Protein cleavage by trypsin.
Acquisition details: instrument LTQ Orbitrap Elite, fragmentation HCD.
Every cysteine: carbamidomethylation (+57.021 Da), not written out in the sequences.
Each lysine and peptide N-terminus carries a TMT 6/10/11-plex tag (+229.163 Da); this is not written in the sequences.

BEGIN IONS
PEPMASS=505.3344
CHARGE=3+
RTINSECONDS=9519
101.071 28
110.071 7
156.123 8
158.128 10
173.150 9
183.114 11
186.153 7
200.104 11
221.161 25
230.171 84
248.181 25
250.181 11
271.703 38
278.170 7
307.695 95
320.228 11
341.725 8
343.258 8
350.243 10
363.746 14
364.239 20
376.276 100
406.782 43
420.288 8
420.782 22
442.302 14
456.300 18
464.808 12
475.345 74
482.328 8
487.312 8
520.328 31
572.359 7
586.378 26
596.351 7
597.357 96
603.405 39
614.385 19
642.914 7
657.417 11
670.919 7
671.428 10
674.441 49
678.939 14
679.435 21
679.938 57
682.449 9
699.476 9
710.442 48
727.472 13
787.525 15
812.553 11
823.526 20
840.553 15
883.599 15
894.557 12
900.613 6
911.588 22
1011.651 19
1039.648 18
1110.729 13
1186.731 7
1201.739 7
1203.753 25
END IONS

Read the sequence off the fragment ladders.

Precursor m/z 505.3344 at 3+ works out to 1512.981 Da neutral mass.

y ladder as read from the C-terminus, with water plus a proton (19.018) as the base:
y1 376.276: +357.258 = K(+229.16)
y2 475.345: +99.069 = V
y3 603.405: +128.060 = Q
y4 674.441: +71.036 = A
y5 787.525: +113.084 = L/I
y6 900.613: +113.088 = L/I
Gap from the last y ion to MH+: 613.38 = an unresolved gap

b series (read from the N-terminus; start 1.007, a proton):
b1 343.258: +342.251 = L/I with the terminal +229.16
b3 614.385: +271.127 = tentatively D + R, order unknown
b4 727.472: +113.087 = L/I
b5 840.553: +113.081 = L/I
b6 911.588: +71.035 = A
b7 1039.648: +128.060 = Q
Subtract the last b ion from the whole peptide (MH+, less water): 456.33 = tentatively K(+229.16) + V, order unknown

Result: L<gap 271.127>LLAQVK, incomplete where a mass is shown. Any L could be I.

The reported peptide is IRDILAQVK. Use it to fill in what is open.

The gap of 271.127 is RD, calculated 271.128.
Whole peptide: calculated 1512.976 Da, measured 1512.981.

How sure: 0.99
Peak assignments: y1 at 376.276, b3-NH3 at 597.357, b3(2+) at 307.695, cleaved tag at 230.171, y2 at 475.345, y4 at 674.441, b4-NH3 at 710.442, y3 at 603.405, b7(2+) at 520.328, imm Q at 101.071, y8(2+) at 586.378, b5(2+) at 420.782, b6 at 911.588, b5-NH3 at 823.526, b4(2+) at 364.239, b3 at 614.385, a7 at 1011.651, b7 at 1039.648, b6(2+) at 456.300, a6 at 883.599, b5 at 840.553, y5 at 787.525, y6-NH3(2+) at 442.302, b4 at 727.472, b6-NH3 at 894.557, a5 at 812.553, y4-NH3 at 657.417, int. AQ at 200.104, b2(2+) at 250.181, a4 at 699.476, b1 at 343.258, b2-NH3 at 482.328, y6 at 900.613